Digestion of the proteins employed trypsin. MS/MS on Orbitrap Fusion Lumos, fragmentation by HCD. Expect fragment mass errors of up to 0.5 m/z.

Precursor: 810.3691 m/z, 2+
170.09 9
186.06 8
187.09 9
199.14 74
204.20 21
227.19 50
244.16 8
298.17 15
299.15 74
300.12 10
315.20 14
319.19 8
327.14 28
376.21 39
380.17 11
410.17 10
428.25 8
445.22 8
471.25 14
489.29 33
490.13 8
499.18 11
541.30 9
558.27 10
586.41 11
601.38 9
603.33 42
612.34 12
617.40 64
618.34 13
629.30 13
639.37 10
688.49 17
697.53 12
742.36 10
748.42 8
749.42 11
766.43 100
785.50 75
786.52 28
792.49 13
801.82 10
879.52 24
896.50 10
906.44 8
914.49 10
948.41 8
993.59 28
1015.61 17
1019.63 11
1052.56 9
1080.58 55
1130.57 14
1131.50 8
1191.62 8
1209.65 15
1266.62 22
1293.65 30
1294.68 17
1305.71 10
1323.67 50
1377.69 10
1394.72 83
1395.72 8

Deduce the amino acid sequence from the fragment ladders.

Neutral precursor mass: 1618.724 Da, from m/z 810.3691 at charge 2+.

y ladder as read from the C-terminus, with water plus a proton (19.018) as the base:
y? 617.40: +598.38 = residues not identified by this step
y? 688.49: +71.09 = A
y? 785.50: +97.01 = P
y? 914.49: +128.99 = E
y? 1015.61: +101.12 = T
y? 1130.57: +114.96 = D
y? 1293.65: +163.08 = Y
From: last y ion; to: whole peptide (MH+); difference: 326.08 = tentatively Y + Y

The steps fix <326.08>YDTEPA<598.38>, where a mass stands for residues that they leave open.

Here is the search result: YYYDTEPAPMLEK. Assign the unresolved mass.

The gap of 326.08 is YY, calculated 326.127.
The gap of 598.38 is PMLEK, calculated 598.315.
Peptide mass: 1618.723 Da (calculated).

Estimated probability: 0.99
Peak identities: 299.15 -> a2+, 327.14 -> b2+, 617.40 -> y5+, 618.34 -> y5+ 13C, 688.49 -> y6+, 785.50 -> y7+, 786.52 -> y7+ 13C, 896.50 -> y8-H2O+, 914.49 -> y8+, 1015.61 -> y9+, 1130.57 -> y10+, 1131.50 -> y10+ 13C, 1293.65 -> y11+, 1294.68 -> y11+ 13C